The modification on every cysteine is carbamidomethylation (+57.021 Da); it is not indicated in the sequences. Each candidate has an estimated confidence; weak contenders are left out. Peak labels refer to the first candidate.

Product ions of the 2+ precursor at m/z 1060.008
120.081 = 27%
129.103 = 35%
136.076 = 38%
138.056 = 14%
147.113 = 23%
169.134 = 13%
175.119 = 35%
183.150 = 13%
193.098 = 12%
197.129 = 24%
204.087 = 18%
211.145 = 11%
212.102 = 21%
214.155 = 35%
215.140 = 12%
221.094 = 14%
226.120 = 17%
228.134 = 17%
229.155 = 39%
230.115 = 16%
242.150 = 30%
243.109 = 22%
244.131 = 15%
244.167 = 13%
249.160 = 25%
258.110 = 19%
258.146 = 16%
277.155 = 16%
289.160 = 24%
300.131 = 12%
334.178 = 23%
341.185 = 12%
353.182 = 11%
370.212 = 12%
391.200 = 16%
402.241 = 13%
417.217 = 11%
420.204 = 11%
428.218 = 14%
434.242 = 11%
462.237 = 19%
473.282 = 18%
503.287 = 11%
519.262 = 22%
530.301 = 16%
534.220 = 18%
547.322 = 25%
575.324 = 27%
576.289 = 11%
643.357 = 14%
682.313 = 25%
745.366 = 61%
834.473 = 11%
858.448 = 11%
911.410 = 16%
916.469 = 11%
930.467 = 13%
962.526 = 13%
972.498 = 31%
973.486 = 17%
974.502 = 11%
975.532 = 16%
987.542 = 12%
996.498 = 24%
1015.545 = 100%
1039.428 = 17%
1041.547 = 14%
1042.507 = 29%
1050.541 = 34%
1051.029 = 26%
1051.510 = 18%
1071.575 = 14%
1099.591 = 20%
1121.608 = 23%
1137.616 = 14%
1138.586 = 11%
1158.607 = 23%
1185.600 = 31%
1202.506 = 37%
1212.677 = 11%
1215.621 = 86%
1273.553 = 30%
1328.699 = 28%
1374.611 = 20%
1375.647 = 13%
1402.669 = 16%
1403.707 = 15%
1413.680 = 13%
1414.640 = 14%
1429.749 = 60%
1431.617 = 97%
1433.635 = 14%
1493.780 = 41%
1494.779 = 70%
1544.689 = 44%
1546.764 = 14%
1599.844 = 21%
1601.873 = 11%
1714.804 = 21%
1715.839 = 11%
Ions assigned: 175.119 is y1 +R, 289.160 is y2 +N, 519.262 is y4 +TE, 682.313 is y5 +Y, 1039.428 is y8 +QND, 1202.506 is y9 +Y, 1273.553 is y10 +A, 1374.611 is y11 +T, 1431.617 is y12 +G, 1544.689 is y13 +L, 1714.804 is y15 +GL, 221.094 is b2 +GY, 334.178 is b3 +L, 462.237 is b5 +AG, 575.324 is b6 +L, 193.098 is a2, 434.242 is a5, 547.322 is a6, 1051.510 is prec-NH3++, 212.102 is int. GTA-H2O, 230.115 is int. GTA, 242.150 is int. LAG, 136.076 is immonium Y
Peptide matches: {"GYLAGLLGTAYQNDYTENR": 0.99}
PTMs: none
Molecular formula: C93H139N25O32
Calculated monoisotopic mass: 2118.0018 Da
Matched intensity: 28%
Bond coverage: 14 of 18
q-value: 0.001
Source protein: Cytochrome b5 heme-binding domain-containing protein (SEUCBS140593_002115, A0ABP0B3Y3)
Residues: 184-202
Order not shown by the fragments: G1-Y2, Q12-D14, T16-E17
Further peaks fit a co-eluting peptide: YINQGITLGSVNLPEVNMR, 2+, precursor 1059.55. Ions: 277.155 is b2, 391.200 is b3, 420.204 is y3, 745.366 is y6, 858.448 is y7, 972.498 is y8, 1215.621 is y11, 1328.699 is y12, 1429.749 is y13, 1599.844 is b15

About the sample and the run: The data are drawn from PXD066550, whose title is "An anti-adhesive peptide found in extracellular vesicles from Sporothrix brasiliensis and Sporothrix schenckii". organism=Sporothrix sp. For digestion, trypsin was used. Spectra from Orbitrap Exploris 480, fragmentation method HCD.